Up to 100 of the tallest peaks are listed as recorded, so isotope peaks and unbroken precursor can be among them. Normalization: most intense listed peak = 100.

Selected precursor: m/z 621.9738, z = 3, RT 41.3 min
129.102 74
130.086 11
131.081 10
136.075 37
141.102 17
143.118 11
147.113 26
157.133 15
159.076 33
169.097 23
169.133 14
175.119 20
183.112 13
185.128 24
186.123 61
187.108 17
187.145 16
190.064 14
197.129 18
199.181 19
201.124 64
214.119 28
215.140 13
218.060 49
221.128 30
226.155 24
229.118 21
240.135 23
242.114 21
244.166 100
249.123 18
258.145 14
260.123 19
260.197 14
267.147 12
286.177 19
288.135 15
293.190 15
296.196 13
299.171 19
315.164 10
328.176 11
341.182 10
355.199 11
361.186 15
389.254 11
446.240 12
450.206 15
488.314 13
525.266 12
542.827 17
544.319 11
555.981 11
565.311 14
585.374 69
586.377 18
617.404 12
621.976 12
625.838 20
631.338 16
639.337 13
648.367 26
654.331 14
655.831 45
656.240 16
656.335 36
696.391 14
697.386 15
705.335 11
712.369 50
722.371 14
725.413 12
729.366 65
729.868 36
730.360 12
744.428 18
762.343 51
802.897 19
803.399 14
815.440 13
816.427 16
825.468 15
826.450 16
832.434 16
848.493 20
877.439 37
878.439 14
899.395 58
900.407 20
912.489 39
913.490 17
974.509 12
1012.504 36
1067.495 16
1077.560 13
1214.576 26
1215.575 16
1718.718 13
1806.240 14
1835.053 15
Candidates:
* TGTFFGLQIHGNSMEPK (99%)
Elemental formula: C83H126N22O25S
Theoretical neutral mass: 1862.8985 Da
Precursor error: +0.6 ppm
Explained intensity: 34%
Bonds covered: 11 of 16
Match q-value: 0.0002
Protein match: Repressor LexA (ANACAC_00815, B0MB88)
Position in protein: 114-130
Neutral mass: 1862.900 Da
Order not fixed by the main ion series: T1-G2, G6-Q8, N12-M14
Fragment matches: y1-H2O = 129.102, y1-NH3 = 130.086, a2 = 131.081, y1 = 147.113, b2 = 159.076, y3++ = 187.108, y2-H2O = 226.155, b3-H2O = 242.114, y2 = 244.166, b3 = 260.123, int(GLQ) = 299.171, y3-H2O = 355.199, int(FGLQ) = 446.240, y8++ = 450.206, parent+++ = 621.976, y12++ = 655.831, y12++ 13C = 656.335, y6 = 705.335, y13++ = 729.366, y13++ 13C = 729.868, y7 = 762.343, y14++ = 802.897, y14++ 13C = 803.399, y8 = 899.395, y9 = 1012.504

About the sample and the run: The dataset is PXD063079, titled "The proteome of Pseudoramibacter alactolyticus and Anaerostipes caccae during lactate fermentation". Species listed for the study: Anaerostipes caccae and Pseudoramibacter alactolyticus. Proteomics of the chain-elongating bacteria Pseudoramibacter alactolyticus and Anaerostipes caccae grown on lactate with added acetate. For P. alactolyticus, the effect of leaving out acetate on the soluble proteome was also tested by comparing cultures grown on lactate with and without acetate. Recorded for this sample: material: cells; time: mid-exponential phase. Enzyme: trypsin. The instrument in this experiment was Q Exactive; ions were fragmented by HCD.